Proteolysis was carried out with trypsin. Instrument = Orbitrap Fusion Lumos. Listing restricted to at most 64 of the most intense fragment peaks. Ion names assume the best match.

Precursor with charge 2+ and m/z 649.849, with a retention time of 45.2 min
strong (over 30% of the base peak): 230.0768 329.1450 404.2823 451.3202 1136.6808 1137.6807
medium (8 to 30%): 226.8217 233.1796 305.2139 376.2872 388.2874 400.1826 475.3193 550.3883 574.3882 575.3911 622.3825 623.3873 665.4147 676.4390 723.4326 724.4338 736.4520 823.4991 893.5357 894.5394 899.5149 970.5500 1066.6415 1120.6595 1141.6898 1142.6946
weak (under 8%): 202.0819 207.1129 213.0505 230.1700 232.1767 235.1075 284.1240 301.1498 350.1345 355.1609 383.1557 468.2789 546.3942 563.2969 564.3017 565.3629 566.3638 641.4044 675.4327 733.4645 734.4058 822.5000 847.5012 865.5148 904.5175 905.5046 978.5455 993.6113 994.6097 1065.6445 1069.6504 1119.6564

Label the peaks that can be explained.
451.3202 (y1+ +K[+304.2071]), 550.3883 (y2+ +V), 665.4147 (y3+ +D), 736.4520 (y4+ +A), 899.5149 (y5+ +Y), 970.5500 (y6+ +A), 230.0768 (b2+ +DN), 329.1450 (b3+ +V), 400.1826 (b4+ +A), 213.0505 (b2-NH3+), 383.1557 (b4-NH3+), 202.0819 (a2+), 301.1498 (a3+), 350.1345 (internal YAD), 305.2139 (whole tag)

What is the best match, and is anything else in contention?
{"DNVAYADVK[+304.2071]": "99%"}